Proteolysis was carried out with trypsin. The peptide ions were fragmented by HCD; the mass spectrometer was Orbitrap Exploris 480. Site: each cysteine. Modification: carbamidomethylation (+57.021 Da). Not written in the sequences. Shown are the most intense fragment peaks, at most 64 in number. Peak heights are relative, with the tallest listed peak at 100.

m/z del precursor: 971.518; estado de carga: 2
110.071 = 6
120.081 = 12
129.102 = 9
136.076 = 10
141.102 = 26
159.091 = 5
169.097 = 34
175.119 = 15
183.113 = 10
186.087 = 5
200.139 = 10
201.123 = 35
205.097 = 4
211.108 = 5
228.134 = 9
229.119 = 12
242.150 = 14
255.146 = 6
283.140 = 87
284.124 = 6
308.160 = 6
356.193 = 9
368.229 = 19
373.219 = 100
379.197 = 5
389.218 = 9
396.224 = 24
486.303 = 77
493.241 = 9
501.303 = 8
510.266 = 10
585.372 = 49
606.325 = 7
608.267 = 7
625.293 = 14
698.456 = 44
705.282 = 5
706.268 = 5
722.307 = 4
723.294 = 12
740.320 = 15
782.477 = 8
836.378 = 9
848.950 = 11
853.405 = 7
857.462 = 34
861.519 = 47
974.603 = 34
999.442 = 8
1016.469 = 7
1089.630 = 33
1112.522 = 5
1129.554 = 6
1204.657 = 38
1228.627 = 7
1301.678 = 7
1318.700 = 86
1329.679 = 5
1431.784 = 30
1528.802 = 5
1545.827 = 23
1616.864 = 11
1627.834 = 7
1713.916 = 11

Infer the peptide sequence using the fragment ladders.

The 2+ precursor ion, m/z 971.518, has neutral mass 1941.021 Da.

y series, reading in from the C-terminus, initial value water plus a proton (19.018):
y1 175.119: +156.101 = R
y3 373.219: +198.100 = possibly P + T
y4 486.303: +113.084 = L/I
y5 585.372: +99.069 = V
y6 698.456: +113.084 = L/I
y7 861.519: +163.063 = Y
y8 974.603: +113.084 = L/I
y9 1089.630: +115.027 = D
y10 1204.657: +115.027 = D
y11 1318.700: +114.043 = N
y12 1431.784: +113.084 = L/I
y13 1545.827: +114.043 = N
y14 1616.864: +71.037 = A
y15 1713.916: +97.052 = P
MH+ exceeds the last y ion by 228.11, corresponding to possibly D + L/I, or E + V, or M + P

b ladder, starting at 1.007 for a proton, read from the N-terminus:
b2 229.119: +228.112 = possibly D + L/I, or E + V, or M + P
b(n) 853.405: +624.286 = a gap that this step does not resolve

Together the steps give <gap 228.112>PANLNDDLYLVL<gap 198.100>R, with each open stretch written as its mass. Any L could be I.

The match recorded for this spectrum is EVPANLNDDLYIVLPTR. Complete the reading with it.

- EV: calculated 228.111, observed 228.112
- PT: calculated 198.100, observed 198.100
Whole peptide: calculated 1941.021 Da, measured 1941.021.

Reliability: 99%
Assignments: y1+ (175.119) | y3+ (373.219) | y4+ (486.303) | y5+ (585.372) | y6+ (698.456) | y7+ (861.519) | y8+ (974.603) | y9+ (1089.630) | y10+ (1204.657) | y11+ (1318.700) | y12+ (1431.784) | y13+ (1545.827) | y14+ (1616.864) | y15+ (1713.916) | y15++ (857.462) | b2+ (229.119) | b8+ (853.405) | y3-NH3+ (356.193) | y11-NH3+ (1301.678) | y13-NH3+ (1528.802) | y15-NH3++ (848.950) | b2-H2O+ (211.108) | b3-H2O+ (308.160) | b4-H2O+ (379.197) | b5-H2O+ (493.241) | b6-H2O+ (606.325) | b8-NH3+ (836.378) | a2+ (201.123) | int(PA-CO) (141.102) | int(PA) (169.097) | int(AN) (186.087) | int(NL-CO) (200.139) | int(NL) (228.134) | int(PAN) (283.140) | int(PANL) (396.224) | int(PANLN) (510.266) | int(PANLND) (625.293) | immonium Y (136.076)